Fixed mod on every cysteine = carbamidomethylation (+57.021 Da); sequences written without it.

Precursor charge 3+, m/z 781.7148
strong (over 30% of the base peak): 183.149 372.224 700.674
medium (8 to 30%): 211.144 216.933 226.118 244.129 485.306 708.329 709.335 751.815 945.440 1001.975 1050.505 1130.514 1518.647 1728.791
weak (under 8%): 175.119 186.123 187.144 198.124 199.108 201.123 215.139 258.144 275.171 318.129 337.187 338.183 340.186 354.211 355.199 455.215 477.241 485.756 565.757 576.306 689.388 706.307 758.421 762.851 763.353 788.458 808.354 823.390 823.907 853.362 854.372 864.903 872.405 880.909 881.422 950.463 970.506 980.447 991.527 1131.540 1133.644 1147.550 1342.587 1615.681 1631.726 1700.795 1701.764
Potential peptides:
1) SGVPLEDNFREEPDCIIPQK 99%
Monoisotopic mass: 2342.1213 Da; Intensity explained: 61%; Cleavages seen: 10 of 19; Observed mass: 2342.123 Da; Order not fixed by the main ion series: S1-V3, N8-E12, P13-D14, C15-I16, Q19-K20
Fragment matches: 275.171 y(2) | 372.224 y(3) | 485.306 y(4) | 758.421 y(6) | 970.506 y(8) | 485.756 y(8)++ | 823.390 y(13)++ | 880.909 y(14)++ | 945.440 y(15)++ | 1001.975 y(16)++ | 1050.505 y(17)++ | 700.674 y(17)+++ | 244.129 b(3) | 258.144 y(2)-NH3 | 354.211 y(3)-H2O | 355.199 y(3)-NH3 | 477.241 y(8)-NH3++ | 872.405 y(14)-NH3++ | 226.118 b(3)-H2O | 183.149 int. PL-CO | 211.144 int. PL | 340.186 int. PLE | 455.215 int. PLED

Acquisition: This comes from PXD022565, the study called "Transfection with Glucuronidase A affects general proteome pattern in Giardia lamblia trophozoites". Source species: Giardia duodenalis assemblage B. Conditions of this sample: strain: WBC6; material: trophozoites; genotype: wild type (untransfected); medium: modified TYI-S-33. Peptides were generated by digestion with trypsin. Instrument = Q Exactive HF; fragmentation = HCD.